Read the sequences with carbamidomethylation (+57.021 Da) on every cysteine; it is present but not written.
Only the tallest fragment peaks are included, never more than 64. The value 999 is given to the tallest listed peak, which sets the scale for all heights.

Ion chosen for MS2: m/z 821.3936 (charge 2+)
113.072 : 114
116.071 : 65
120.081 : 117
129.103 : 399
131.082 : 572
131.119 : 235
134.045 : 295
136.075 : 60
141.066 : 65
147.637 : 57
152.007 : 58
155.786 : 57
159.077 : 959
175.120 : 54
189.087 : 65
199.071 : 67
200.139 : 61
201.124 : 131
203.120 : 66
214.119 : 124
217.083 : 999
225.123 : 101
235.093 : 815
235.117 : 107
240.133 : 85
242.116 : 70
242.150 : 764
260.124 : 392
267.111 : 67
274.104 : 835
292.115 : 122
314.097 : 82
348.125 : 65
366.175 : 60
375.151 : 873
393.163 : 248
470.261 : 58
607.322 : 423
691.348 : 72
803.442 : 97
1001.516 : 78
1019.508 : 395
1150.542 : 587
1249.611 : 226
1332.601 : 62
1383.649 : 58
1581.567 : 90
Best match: LQVEHPVSEMVTGTD
Match confidence: 99%
Modified residues: none; Molecular formula: C69H112N18O26S; Error: +0.6 ppm; Bond coverage: 9 of 14; Source protein: Uncharacterized protein (SMACR_01282, A0A8S8ZXI4); Species: Sordaria macrospora; Neutral mass: 1640.773 Da; Specificity: one end was not made by the enzyme
Fragment ions: 131.082 internal TG-CO, 134.045 y1, 141.066 internal TG-H2O, 159.077 internal TG, 201.124 internal VT, 217.083 y2-H2O, 225.123 b2-NH3, 235.093 y2, 235.117 internal HP, 242.116 internal TGT-H2O, 242.150 b2, 260.124 internal TGT, 267.111 internal EH, 274.104 y3-H2O, 292.115 y3, 348.125 internal SEM, 366.175 internal VEH, 375.151 y4-H2O, 393.163 y4, 470.261 b4, 607.322 b5, 803.442 b7, 1001.516 b9-H2O, 1019.508 b9

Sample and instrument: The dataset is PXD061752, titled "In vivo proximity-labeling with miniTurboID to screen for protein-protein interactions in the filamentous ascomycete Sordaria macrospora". Organism(s): Sordaria macrospora. Sample conditions: material: mycelium, biotin affinity-enriched proteins; medium: Biomalt maize medium. Digestion enzyme: trypsin. Measurements were performed with Q Exactive HF as the instrument. Note that fragments of known charge are reported as if singly charged.